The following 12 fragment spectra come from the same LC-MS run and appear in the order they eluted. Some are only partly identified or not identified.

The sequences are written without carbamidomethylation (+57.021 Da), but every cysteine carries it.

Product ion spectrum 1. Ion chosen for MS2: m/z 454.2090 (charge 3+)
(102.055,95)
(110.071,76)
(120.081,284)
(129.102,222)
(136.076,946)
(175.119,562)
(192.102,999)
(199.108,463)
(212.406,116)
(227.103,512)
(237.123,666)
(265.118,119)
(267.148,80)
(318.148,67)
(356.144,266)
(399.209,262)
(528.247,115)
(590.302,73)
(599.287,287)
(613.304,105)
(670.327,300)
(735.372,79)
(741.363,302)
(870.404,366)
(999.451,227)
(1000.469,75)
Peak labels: Imm-Y = 136.076, a2 = 237.123, y1 = 175.119, int(PE) = 227.103, int(TP) = 199.108, y8 = 870.404, y7 = 741.363, y6 = 670.327, y5 = 599.287, int(PEE) = 356.144, y3 = 399.209, y9 = 999.451, b2 = 265.118, y4 = 528.247, Imm-E = 102.055, Imm-H = 110.071
First choice: YTPEEAAAESHR, almost certain
Elemental formula: C57H85N17O22; Matched intensity: 73%; Measured neutral mass: 1359.605 Da; Stretches of unproven order: Y1-T2, S10-H11

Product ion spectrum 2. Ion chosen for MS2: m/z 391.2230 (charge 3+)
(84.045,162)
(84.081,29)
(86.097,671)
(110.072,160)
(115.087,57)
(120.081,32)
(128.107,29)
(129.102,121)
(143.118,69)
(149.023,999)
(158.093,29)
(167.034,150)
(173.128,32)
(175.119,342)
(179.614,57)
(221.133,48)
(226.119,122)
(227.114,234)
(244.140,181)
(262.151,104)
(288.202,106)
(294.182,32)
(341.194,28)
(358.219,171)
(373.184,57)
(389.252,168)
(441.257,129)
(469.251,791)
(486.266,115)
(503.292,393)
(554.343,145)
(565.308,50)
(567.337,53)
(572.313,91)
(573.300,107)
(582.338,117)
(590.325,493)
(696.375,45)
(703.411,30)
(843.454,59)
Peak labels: b4 = 469.251, Imm-L/I = 86.097, y5 = 590.325, y4 = 503.292, y1 = 175.119, b2-17 = 227.114, b2 = 244.140, y3 = 389.252, Imm-Q-17 = 84.045, a5 = 554.343, a4 = 441.257, int(PQ) = 226.119, b5 = 582.338, y4-17 = 486.266, y5-17 = 573.300, y2 = 288.202, y5-18 = 572.313, b5-17 = 565.308, y6 = 703.411, y1-17 = 158.093, b3 = 341.194
First choice: SRPQISNTIR, almost certain
Elemental formula: C48H86N18O16; Matched intensity: 66%; Measured neutral mass: 1170.647 Da; Stretches of unproven order: S1-R2

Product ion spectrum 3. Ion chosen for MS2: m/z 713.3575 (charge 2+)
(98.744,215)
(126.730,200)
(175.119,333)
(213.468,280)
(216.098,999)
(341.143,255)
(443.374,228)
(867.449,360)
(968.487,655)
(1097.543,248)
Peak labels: b2 = 216.098, y9 = 968.487, y8 = 867.449, y1 = 175.119, y10 = 1097.543
First choice: TNIETGQAEHGLR, highly likely
Elemental formula: C58H96N20O22; Matched intensity: 69%; Measured neutral mass: 1424.700 Da; Stretches of unproven order: T1-N2, G6-L12

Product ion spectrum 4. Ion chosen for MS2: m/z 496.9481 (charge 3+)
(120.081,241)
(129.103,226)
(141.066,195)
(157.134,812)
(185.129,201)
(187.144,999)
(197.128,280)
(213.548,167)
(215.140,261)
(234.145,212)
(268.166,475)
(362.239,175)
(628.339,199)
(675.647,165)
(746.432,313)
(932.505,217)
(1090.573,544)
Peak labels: a2 = 187.144, int(AI-28) = 157.134, y11 = 1090.573, b3-18 = 268.166, y7 = 746.432, b2-18 = 197.128, b2 = 215.140, y1-18 = 129.103, y9 = 932.505, y2 = 234.145, int(AI) = 185.129, b13^2 = 628.339, y3 = 362.239
First choice: LTAIGTDAAEALKSK, highly likely
Elemental formula: C64H113N17O23; Matched intensity: 86%; Measured neutral mass: 1487.822 Da; Stretches of unproven order: L1-T2, A3-I4, G5-T6, D7-A8, A9-L12, S14-K15

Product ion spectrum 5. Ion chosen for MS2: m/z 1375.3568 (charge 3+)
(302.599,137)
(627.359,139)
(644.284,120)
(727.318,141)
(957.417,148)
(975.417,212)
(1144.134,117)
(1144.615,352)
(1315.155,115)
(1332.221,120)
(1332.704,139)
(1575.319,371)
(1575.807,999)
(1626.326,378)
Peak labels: y31^2 isotope = 1575.807, y31^2 = 1575.319, b9 = 975.417, b9-18 = 957.417, b7-18 = 727.318, y7 = 627.359, y27^2 = 1332.221, b6 = 644.284, y23^2 = 1144.134
First choice: ADIQDTTETPQNFSTSTPETDVVEAAPRPVLSVPGAAVGR, about even
Measured neutral mass: 4123.049 Da

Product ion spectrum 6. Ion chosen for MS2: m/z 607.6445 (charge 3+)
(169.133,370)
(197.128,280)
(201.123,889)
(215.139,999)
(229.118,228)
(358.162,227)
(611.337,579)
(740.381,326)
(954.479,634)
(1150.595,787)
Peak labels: a2 = 215.139, int(ID-28) = 201.123, y9 = 1150.595, y7 = 954.479, y4 = 611.337, int(PV-28) = 169.133, y5 = 740.381, int(PV) = 197.128, int(ID) = 229.118, b3 = 358.162
First choice: EIDIEAPVDVEWLHR, highly likely
Elemental formula: C82H125N21O26; Matched intensity: 100%; Measured neutral mass: 1819.912 Da; Stretches of unproven order: E1-D3, I4-A6, P7-V8, D9-V10, W12-R15

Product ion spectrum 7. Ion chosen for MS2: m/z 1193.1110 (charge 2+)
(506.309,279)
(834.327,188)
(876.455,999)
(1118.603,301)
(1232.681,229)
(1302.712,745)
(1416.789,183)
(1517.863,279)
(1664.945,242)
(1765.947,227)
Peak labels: y8 = 876.455, y12 = 1302.712, y10 = 1118.603, y4 = 506.309
First choice: QVDDYTFTIALNKPASDFALR, about even
Measured neutral mass: 2384.207 Da

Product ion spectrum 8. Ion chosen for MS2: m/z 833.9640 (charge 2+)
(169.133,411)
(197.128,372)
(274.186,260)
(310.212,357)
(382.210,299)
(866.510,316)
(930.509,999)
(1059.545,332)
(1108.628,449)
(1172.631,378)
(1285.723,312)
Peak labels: y8 = 930.509, int(PV-28) = 169.133, y10 = 1172.631, int(PV) = 197.128, int(PVL) = 310.212, y9 = 1059.545, y8-64 = 866.510, y11 = 1285.723, b4 = 382.210, y2 = 274.186
First choice: ANPVLLEPLM(ox)AVEVR, highly likely
Elemental formula: C74H127N19O22S; Matched intensity: 90%; Measured neutral mass: 1665.913 Da; Stretches of unproven order: A1-V4, P8-E13, V14-R15

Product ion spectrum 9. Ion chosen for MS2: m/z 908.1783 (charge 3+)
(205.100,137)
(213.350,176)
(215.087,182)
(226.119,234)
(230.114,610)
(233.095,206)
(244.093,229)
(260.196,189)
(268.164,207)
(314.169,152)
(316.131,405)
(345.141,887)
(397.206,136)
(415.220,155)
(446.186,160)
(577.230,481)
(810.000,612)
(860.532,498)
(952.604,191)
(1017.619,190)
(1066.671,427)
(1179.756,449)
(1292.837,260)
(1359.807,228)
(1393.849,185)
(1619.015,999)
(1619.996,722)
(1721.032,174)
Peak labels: y15 = 1619.015, int(TQD) = 345.141, y15^2 = 810.000, int(TQ) = 230.114, y16^2 = 860.532, b5 = 577.230, y11 = 1179.756, y10 = 1066.671, b3-18 = 316.131, y12 = 1292.837, int(PQ) = 226.119, int(QD) = 244.093, b2 = 233.095, y2 = 260.196, b2-18 = 215.087, int(TTQD) = 446.186, int(EAIT) = 415.220, int(IEA) = 314.169, a2 = 205.100
First choice: MTTQDIEAITPQTLINVRPVVAAIK, highly likely
Elemental formula: C120H208N32O37S; Matched intensity: 77%; Measured neutral mass: 2721.513 Da; Stretches of unproven order: M1-T2, T3-D5, I6-I9, P11-T13, N16-A23, I24-K25

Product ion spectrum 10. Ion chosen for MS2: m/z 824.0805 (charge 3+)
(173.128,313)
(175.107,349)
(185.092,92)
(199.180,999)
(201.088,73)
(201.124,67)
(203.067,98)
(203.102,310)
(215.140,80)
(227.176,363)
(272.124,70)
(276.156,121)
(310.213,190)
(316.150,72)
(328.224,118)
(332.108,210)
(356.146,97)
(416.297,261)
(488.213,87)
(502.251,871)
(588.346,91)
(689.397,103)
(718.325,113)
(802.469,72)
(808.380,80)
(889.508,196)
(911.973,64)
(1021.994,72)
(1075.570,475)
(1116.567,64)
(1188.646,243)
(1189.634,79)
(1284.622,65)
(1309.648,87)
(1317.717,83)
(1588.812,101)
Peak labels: a2 = 199.180, y4 = 502.251, b2 = 227.176, int(TV-28) = 173.128, y3^2 = 203.102, b3-18 = 310.213, y2 = 276.156, b3 = 328.224, y6 = 718.325, int(PEE) = 356.146, int(IT) = 215.140, int(TVD) = 316.150, int(TV) = 201.124
First choice: LITVDAADTFLGHLEGVTDPEEK, highly likely
Elemental formula: C109H172N26O39; Matched intensity: 54%; Measured neutral mass: 2469.220 Da; Stretches of unproven order: V4-V17, T18-D19, E22-K23
Apparently also in the isolation window: TTSDELSFAEAELGESLTGDLRK, 3+, precursor 823.74. Ions: y3 = 416.297, y5 = 588.346, y6 = 689.397, y8 = 889.508, y10 = 1075.570, y15 = 1588.812

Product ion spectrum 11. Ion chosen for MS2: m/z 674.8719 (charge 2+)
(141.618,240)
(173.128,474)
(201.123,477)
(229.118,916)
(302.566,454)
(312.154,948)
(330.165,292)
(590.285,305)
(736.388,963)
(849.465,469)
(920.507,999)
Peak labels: y8 = 920.507, y6 = 736.388, b3-18 = 312.154, b2 = 229.118, a2 = 201.123, y7 = 849.465, b3 = 330.165
First choice: LDTVAIFEELAK, highly likely
Elemental formula: C62H101N13O20; Matched intensity: 77%; Measured neutral mass: 1347.729 Da; Stretches of unproven order: L1-D2, F7-K12

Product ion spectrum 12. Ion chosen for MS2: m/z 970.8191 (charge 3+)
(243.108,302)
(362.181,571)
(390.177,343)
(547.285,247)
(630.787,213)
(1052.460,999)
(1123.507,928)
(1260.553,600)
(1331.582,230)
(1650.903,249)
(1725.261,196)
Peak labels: y10 = 1052.460, y11 = 1123.507, y12 = 1260.553, a4 = 362.181, b4 = 390.177, b3 = 243.108, b16 = 1650.903, y5 = 547.285, y13 = 1331.582, y12^2 = 630.787
First choice: GANFIGVHELLDTIVAHAGDFADTAAER, highly likely
Elemental formula: C128H196N36O42; Matched intensity: 96%; Measured neutral mass: 2909.435 Da; Stretches of unproven order: G1-N3, I5-V15, G19-D23, T24-R28

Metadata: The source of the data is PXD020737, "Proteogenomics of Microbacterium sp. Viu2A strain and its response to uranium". This sample is of Microbacterium sp. origin. Shotgun proteomics of the bacterium Microbacterium sp. Viu2A exposed to 10 µM uranyl nitrate versus an unexposed control. Cells were sampled 30 min, 4 h and 24 h after exposure, and proteins were identified against a database derived from the strain's complete genome. Recorded for this sample: strain: Viu2A. The protein sample was treated with trypsin for digestion. Acquired on Q Exactive HF.